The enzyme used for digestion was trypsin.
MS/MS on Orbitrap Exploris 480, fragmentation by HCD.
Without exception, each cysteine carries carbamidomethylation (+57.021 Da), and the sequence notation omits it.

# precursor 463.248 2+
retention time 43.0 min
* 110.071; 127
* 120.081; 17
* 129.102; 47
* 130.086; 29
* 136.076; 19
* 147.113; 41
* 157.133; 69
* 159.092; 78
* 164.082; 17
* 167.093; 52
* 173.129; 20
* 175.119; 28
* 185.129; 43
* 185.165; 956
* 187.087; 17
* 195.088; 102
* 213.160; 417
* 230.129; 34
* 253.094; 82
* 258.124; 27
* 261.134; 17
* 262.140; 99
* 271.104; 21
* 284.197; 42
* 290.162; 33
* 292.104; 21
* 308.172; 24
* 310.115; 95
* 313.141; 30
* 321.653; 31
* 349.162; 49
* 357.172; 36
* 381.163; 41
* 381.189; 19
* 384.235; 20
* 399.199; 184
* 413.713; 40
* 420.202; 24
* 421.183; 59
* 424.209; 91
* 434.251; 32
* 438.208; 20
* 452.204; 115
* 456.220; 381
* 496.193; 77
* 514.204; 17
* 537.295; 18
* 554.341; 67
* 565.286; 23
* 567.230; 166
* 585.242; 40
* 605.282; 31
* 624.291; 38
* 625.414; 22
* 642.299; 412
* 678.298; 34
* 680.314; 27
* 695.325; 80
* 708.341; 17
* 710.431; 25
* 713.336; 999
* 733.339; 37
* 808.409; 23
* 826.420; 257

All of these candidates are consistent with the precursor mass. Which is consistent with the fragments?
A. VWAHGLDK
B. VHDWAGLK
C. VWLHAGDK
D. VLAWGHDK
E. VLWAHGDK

D (VLAWGHDK).

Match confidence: confident
Peak identities:
* 110.071 = H immonium
* 129.102 = y1-H2O
* 130.086 = y1-NH3
* 147.113 = y1
* 157.133 = int LA-CO
* 159.092 = W immonium
* 167.093 = int GH-CO
* 185.129 = int LA
* 185.165 = a2
* 195.088 = int GH
* 213.160 = b2
* 230.129 = int AW-CO
* 253.094 = int HD
* 258.124 = int AW
* 262.140 = y2
* 284.197 = b3
* 310.115 = int GHD
* 313.141 = y5-NH3²⁺
* 321.653 = y5²⁺
* 357.172 = y6²⁺
* 381.189 = y3-H2O
* 399.199 = y3
* 413.713 = y7²⁺
* 438.208 = y4-H2O
* 452.204 = int AWGH
* 456.220 = y4
* 496.193 = int WGHD
* 624.291 = y5-H2O
* 642.299 = y5
* 695.325 = y6-H2O
* 713.336 = y6
* 808.409 = y7-H2O
* 826.420 = y7